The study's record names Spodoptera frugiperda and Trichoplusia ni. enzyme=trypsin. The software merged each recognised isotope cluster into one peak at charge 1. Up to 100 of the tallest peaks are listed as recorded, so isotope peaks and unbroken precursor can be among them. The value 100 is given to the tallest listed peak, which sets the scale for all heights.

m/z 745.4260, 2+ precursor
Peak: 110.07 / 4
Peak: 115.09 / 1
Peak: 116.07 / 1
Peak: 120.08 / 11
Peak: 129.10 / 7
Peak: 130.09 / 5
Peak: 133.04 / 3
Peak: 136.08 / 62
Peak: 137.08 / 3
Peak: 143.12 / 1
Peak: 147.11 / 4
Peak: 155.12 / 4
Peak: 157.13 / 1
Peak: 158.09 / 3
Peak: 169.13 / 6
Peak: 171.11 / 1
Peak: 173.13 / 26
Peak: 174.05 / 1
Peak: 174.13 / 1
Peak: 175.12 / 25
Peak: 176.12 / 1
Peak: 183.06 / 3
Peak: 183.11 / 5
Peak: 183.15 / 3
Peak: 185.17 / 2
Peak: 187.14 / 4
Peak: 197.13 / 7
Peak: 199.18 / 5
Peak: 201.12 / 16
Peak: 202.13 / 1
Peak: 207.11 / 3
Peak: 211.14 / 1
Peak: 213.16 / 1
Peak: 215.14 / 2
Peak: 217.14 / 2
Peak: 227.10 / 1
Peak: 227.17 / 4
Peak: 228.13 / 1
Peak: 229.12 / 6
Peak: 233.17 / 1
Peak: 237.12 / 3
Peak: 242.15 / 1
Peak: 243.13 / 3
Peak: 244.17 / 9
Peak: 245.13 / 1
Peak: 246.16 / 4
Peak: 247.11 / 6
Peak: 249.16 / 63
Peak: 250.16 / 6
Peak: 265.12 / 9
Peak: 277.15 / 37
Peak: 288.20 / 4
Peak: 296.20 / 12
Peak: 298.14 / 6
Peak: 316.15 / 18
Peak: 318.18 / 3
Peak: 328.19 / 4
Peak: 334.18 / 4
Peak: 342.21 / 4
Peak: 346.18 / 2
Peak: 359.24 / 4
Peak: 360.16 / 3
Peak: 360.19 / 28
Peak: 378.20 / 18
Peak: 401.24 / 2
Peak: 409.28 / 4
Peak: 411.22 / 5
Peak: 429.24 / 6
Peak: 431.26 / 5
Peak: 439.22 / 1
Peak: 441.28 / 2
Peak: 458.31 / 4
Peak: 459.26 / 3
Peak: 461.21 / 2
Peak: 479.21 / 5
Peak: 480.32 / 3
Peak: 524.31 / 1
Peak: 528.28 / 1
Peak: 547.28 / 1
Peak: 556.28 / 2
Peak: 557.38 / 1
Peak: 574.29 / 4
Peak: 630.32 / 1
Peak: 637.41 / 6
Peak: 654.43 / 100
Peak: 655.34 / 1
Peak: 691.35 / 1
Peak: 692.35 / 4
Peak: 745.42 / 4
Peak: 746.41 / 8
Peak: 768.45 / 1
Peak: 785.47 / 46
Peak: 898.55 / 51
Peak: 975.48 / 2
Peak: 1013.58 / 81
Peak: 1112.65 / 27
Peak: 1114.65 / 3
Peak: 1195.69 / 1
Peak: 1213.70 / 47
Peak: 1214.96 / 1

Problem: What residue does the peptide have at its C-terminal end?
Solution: The residue is arginine (R).

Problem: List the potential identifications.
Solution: LYTVDLMPVVLAR, probability 0.99

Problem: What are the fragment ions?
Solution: immonium Y 136.08, immonium Y 13C 137.08, y1-NH3 158.09, int(PV-CO) 169.13, int(TV-CO) 173.13, int(TV-CO) 13C 174.13, y1 175.12, y1 13C 176.12, int(TV-H2O) 183.11, int(VL-CO) 185.17, int(PV) 197.13, int(TV) 201.12, int(TV) 13C 202.13, int(VL) 213.16, int(LM-CO) 217.14, int(DL) 229.12, int(YT-CO) 237.12, int(LM) 245.13, y2 246.16, int(YT-H2O) 247.11, a2 249.16, a2 13C 250.16, int(YT) 265.12, b2 277.15, int(PVV) 296.20, int(TVD-H2O) 298.14, int(TVD) 316.15, int(VDL) 328.19, y3 359.24, int(DLM) 360.16, b3-H2O 360.19, b3 378.20, int(PVVL) 409.28, int(TVDL) 429.24, y4-NH3 441.28, y4 458.31, b4-H2O 459.26, int(YTVD) 479.21, int(PVVLA) 480.32, y5 557.38, b5-H2O 574.29, y6 654.43, y7-NH3 768.45, y7 785.47, y8 898.55, y9 1013.58, y10 1112.65, y11-H2O 1195.69, y11 1213.70

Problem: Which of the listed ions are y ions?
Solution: y1, y2, y3, y4, y5, y6, y7, y8, y9, y10 and y11.

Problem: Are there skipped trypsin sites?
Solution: No site was missed.

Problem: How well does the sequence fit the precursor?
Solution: Computed m/z 745.4260, giving 0.0 ppm error.